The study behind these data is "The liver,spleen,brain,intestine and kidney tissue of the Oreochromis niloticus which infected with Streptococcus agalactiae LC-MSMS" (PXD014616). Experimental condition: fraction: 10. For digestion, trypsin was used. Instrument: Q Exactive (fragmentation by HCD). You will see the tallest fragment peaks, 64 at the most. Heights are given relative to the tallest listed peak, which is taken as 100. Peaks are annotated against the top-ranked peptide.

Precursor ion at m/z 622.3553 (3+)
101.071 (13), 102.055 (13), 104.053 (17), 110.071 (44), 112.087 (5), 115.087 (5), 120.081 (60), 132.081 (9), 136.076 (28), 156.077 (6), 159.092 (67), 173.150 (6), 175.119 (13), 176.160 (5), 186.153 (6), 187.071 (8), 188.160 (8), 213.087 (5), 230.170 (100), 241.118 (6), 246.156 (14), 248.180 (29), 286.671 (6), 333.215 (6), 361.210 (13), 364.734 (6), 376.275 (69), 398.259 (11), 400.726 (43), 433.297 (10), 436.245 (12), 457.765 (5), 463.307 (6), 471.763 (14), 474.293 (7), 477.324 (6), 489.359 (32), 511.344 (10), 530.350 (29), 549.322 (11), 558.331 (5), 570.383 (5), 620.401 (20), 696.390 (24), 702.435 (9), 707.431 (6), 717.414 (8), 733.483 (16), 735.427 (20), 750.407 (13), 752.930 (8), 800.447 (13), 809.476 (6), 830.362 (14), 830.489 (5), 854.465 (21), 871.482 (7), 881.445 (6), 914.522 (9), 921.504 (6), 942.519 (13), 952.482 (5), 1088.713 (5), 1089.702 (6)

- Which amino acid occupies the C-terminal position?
  It is lysine (K).

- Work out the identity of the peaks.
  230.170 -> cleaved tag, 376.275 -> y(1)+, 120.081 -> immonium F, 530.350 -> y(3)+, 696.390 -> y(10)++, 104.053 -> immonium M, 361.210 -> b(1)+, 102.055 -> immonium E, 750.407 -> b(4)+, 433.297 -> y(2)+, 752.930 -> y(11)++, 474.293 -> b(2)+, 881.445 -> b(5)+, 333.215 -> a(1)+, 952.482 -> b(6)+, 112.087 -> immonium R-NH3, 558.331 -> y(8)++

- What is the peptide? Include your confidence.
  [+229.1629]-MLFEMANLRPGK[+229.1629]
Conf.: 99%
Could also be: none

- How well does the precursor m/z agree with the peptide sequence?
  Theoretical m/z 622.3562; mass error -1.5 ppm.

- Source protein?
  Vesicle amine transport 1 (VAT1, I3KHF1), residues 223 to 234.

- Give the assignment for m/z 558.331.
  Ion y(8)++ is the peak at m/z 558.331: the last 8 residues (MANLRPGK), charge 2+.

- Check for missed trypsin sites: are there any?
  Missed sites: 0.